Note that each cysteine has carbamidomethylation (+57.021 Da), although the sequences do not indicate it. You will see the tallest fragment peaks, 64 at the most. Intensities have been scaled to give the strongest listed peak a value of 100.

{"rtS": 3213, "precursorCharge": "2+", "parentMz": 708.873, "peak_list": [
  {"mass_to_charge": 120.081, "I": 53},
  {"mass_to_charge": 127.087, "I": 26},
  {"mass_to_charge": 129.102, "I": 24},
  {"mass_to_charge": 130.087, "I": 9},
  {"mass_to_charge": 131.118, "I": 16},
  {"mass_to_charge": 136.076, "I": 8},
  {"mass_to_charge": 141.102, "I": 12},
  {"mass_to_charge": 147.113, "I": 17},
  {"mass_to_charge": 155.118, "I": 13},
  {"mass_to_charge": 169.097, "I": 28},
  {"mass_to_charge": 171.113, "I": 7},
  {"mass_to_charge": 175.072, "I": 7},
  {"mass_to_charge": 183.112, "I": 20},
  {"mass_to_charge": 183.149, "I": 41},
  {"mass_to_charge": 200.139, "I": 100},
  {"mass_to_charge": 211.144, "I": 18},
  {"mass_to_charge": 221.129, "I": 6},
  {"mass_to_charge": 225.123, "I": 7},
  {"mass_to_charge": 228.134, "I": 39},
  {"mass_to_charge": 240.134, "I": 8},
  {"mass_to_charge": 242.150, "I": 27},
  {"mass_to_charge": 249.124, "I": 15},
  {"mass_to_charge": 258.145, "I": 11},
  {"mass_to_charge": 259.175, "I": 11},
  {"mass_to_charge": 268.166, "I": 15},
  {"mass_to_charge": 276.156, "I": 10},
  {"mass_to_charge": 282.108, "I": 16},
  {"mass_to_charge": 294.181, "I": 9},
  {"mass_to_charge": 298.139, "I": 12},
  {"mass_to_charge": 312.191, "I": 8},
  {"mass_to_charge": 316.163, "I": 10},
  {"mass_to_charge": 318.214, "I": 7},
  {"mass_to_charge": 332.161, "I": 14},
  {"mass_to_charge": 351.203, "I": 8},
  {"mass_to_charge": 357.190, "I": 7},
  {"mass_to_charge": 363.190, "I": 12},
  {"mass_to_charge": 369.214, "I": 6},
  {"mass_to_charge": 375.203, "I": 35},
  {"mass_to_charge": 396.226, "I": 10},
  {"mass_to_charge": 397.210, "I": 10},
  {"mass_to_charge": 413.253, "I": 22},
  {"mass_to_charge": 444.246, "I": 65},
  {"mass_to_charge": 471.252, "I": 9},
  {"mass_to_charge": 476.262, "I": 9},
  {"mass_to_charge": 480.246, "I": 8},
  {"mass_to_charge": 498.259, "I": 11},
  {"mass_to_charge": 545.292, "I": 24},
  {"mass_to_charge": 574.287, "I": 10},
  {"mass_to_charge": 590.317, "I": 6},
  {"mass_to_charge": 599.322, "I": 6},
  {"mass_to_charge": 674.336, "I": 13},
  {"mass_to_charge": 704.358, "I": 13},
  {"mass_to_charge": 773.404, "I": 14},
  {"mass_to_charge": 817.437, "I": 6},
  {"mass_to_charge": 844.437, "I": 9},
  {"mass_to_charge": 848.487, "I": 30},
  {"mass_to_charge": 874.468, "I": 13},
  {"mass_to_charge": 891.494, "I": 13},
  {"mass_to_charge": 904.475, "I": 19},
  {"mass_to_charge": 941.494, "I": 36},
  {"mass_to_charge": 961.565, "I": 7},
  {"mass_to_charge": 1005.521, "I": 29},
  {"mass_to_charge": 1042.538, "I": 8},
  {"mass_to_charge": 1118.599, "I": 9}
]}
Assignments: y1 at 147.113, y2 at 276.156, y4 at 444.246, y5 at 545.292, y6 at 674.336, y7 at 773.404, y8 at 844.437, y9 at 941.494, y9²⁺ at 471.252, y10 at 1042.538, b2 at 228.134, b3 at 375.203, y1-H2O at 129.102, y1-NH3 at 130.087, y2-H2O at 258.145, b3-H2O at 357.190, a2 at 200.139, PA-CO internal at 141.102, PA internal at 169.097, AV internal at 171.113, FT-CO internal at 221.129, FT internal at 249.124, PAV internal at 268.166, PAE internal at 298.139, TPAV internal at 369.214, PAVE internal at 397.210, PAVET internal at 498.259, F immonium at 120.081
Candidate: NLFTPAVETPAEK - secure
Mods: none
Calculated mass: 1415.7296 Da
Share of listed intensity explained: 55%
Protein: Cathepsin propeptide inhibitor domain-containing protein (PTTT1_LOCUS478, A0A8J9SWT6)
Location: 132-144
Stretches of unproven order: N1-L2, P10-A11

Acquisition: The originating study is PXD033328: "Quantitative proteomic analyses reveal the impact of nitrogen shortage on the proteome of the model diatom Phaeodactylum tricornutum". Source species: Phaeodactylum tricornutum. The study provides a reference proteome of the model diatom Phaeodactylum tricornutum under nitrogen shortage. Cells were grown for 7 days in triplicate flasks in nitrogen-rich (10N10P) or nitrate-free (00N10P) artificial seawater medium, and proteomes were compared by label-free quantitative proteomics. The sample: strain: Pt1 CCMP2561; material: cells; time: 7 days. Digestion: trypsin. Acquisition: HCD on Q Exactive HF.